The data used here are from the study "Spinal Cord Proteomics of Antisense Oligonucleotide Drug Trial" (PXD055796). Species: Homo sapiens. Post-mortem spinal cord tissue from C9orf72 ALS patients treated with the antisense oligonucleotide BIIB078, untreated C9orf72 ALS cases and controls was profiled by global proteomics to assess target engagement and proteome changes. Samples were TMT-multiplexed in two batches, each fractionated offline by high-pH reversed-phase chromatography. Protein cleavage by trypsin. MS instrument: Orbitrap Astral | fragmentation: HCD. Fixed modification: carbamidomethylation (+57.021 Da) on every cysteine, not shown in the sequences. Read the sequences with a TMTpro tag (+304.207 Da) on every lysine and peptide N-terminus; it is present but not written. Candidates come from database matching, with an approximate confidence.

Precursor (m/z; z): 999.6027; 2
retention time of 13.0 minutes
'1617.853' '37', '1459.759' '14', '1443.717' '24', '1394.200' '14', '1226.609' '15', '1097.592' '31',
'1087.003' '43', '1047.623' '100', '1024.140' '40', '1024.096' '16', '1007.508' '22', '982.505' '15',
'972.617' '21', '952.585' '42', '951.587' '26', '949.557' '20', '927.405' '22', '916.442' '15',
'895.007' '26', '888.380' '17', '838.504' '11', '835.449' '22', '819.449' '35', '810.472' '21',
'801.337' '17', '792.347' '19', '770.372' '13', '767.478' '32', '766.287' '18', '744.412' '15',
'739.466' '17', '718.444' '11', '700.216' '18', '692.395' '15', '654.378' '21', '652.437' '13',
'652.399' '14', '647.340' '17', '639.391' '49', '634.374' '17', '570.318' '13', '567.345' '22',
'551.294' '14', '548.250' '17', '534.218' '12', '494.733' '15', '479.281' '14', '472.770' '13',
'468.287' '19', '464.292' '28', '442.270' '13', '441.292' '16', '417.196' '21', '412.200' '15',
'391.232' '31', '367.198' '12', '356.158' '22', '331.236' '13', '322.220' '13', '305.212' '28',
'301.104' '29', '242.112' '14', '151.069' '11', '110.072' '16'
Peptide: YVISAIPPTLGMK [very likely]
Formula: C81[13C]14H158N16[15N]4O23S | Calculated mass: 1997.1881 Da | Error: +1.4 ppm | Bond coverage: 4 of 12 | Organism: Homo sapiens | Precursor neutral mass: 1997.191 Da
Peak identities: 639.391: y3, 1047.623: y7, 567.345: b2, 838.504: b5, 951.587: b6, 652.437: a3